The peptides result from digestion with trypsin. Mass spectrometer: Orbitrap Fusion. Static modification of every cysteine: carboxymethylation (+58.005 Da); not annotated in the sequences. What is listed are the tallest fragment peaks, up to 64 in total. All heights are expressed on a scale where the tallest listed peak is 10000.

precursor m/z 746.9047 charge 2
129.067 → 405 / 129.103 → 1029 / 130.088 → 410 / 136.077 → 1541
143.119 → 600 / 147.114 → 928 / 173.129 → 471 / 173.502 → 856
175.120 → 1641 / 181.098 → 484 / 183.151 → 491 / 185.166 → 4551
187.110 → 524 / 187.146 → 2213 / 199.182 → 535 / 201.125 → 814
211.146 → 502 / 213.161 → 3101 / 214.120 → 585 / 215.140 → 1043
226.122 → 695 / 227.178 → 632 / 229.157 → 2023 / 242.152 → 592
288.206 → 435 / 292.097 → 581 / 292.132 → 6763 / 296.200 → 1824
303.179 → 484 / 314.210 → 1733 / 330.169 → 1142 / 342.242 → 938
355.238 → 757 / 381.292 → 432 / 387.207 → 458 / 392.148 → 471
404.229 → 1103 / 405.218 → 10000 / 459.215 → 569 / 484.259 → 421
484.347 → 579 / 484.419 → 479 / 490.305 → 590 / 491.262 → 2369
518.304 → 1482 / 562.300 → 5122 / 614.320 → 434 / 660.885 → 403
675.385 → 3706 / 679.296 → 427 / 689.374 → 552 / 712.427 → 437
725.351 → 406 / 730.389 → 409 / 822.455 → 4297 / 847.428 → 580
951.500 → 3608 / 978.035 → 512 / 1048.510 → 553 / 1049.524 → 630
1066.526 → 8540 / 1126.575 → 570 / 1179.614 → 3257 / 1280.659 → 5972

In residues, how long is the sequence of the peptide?
Residues: 13.

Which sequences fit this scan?
LVTLDEFLASTQR
P(correct): 0.99

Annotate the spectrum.
173.129 int(VT-CO)
175.120 y1
185.166 a2
187.146 int(TL-CO)
201.125 int(VT)
213.161 b2
215.140 int(TL)
296.200 b3-H2O
303.179 y2
314.210 b3
330.169 int(TLD)
392.148 int(DEF)
404.229 y3
459.215 int(TLDE)
491.262 y4
562.300 y5
675.385 y6
822.455 y7
951.500 y8
1048.510 y9-H2O
1066.526 y9
1179.614 y10
1280.659 y11